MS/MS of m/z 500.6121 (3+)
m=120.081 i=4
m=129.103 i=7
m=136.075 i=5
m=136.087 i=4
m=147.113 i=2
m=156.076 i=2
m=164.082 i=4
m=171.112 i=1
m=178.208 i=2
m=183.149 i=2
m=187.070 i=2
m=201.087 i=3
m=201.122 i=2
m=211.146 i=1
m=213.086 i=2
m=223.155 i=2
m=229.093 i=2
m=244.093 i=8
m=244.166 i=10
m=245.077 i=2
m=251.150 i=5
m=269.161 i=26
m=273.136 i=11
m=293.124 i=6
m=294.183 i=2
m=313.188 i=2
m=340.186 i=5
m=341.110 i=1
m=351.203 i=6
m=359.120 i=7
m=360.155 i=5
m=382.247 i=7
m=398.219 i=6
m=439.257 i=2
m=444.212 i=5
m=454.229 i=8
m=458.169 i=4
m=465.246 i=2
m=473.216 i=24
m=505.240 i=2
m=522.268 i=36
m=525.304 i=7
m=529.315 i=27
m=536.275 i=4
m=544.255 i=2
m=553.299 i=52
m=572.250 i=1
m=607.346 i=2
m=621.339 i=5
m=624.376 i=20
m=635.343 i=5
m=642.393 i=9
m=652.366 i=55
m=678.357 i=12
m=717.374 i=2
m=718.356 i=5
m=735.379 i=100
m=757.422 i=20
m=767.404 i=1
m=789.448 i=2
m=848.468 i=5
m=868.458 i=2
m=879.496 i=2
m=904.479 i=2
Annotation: 147.113: y1+ +K, 294.183: y2+ +F, 351.203: y3+ +G, 465.246: y4+ +N, 522.268: y5+ +G, 621.339: y6+ +V, 678.357: y7+ +G, 735.379: y8+ +G, 848.468: y9+ +L, 439.257: b4+, 553.299: b5+ +N, 652.366: b6+ +V, 879.496: b9+ +LGG, 129.103: y1-H2O+, 505.240: y5-NH3+, 718.356: y8-NH3+, 536.275: b5-NH3+, 635.343: b6-NH3+, 525.304: a5+, 624.376: a6+, 171.112: internal LG, 183.149: internal PL-CO, 211.146: internal PL, 229.093: internal GNG, 244.093: internal EN, 340.186: internal PLE, 454.229: internal PLEN, 120.081: immonium F
ID: VPLENVLGGVGNGFK (almost certain)
PTMs: none
Elemental formula: C68H110N18O20
Theoretical neutral mass: 1498.8144 Da
Share of listed intensity explained: 63%
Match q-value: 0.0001
Protein match: Very long-chain specific acyl-CoA dehydrogenase, mitochondrial (LOC113500974, A0A7E5WBC8)
Protein's organism: Trichoplusia ni

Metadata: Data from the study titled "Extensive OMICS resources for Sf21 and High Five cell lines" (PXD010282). The study covers Spodoptera frugiperda and Trichoplusia ni. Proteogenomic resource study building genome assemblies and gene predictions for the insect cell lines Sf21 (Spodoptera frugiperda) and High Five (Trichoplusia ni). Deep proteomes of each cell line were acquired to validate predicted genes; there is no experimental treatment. Sample details: strain: High Five; material: cells; extract: tryptic peptides, high pH reversed-phase prefractionated; method: MaxQuant Andromeda peak list, HCD FTMS. Peptides were generated by digestion with trypsin. Charge deconvolution was applied to those fragments whose charge was readable.